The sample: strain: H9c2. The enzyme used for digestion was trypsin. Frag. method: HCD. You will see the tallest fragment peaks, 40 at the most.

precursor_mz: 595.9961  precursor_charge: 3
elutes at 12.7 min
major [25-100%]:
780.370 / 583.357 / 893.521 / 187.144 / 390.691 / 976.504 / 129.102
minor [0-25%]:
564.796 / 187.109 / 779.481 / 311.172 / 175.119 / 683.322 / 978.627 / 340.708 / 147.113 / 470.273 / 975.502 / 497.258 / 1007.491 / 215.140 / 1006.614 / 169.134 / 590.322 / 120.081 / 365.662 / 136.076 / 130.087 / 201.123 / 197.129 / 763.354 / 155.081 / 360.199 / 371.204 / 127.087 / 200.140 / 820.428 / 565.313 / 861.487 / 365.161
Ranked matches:
1. RVDVLPVNLPGEHGQR, probability 50%
2. RVDVIPVNLPGEHGQR, probability 50%
Neutral mass: 1784.966 Da
Annotation under the best match: 780.370 is y7 | 583.357 is b5 | 893.521 is b8 | 390.691 is y7^2 | 779.481 is b7 | 311.172 is int PVN | 175.119 is y1 | 683.322 is y6 | 340.708 is b6^2 | 470.273 is b4 | 497.258 is y4 | 1006.614 is b9 | 169.134 is int PV-CO | 590.322 is parent-NH3^3 | 120.081 is b2-NH3^2 | 197.129 is int PV | 763.354 is y7-NH3 | 155.081 is int PG | 360.199 is y3 | 371.204 is b3 | 127.087 is int PG-CO